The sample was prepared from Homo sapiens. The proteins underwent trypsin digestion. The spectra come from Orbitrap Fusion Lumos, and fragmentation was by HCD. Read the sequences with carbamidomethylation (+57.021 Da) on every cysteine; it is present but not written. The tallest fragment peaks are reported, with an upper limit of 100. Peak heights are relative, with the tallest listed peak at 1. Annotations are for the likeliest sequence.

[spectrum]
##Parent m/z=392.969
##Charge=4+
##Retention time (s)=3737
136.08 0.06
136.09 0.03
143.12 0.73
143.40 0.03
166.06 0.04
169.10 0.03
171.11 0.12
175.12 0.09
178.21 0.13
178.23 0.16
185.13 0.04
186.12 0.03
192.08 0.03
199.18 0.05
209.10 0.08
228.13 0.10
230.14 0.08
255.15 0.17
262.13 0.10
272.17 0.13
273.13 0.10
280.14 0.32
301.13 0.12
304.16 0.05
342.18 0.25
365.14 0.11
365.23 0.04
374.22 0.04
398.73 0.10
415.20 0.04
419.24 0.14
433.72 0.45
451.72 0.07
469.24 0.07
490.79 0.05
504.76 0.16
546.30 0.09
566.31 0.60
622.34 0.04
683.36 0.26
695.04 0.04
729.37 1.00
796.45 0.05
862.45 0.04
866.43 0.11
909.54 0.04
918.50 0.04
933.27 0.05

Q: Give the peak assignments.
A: 175.12: y1 | 228.13: b2 | 304.16: y2 | 342.18: y4(2+) | 398.73: y5(2+) | 490.79: y7(2+) | 546.30: y3 | 683.36: y4 | 796.45: y5 | 909.54: y6

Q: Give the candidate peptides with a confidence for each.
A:
1) LNVDFALIHK(gg)ER - 99%
Likely co-fragmented peptide: GLAAHYFFPR, charge 3, m/z 393.54; its peaks: 171.11: b2 | 272.17: y2 | 419.24: y3 | 566.31: y4 | 729.37: y5 | 866.43: y6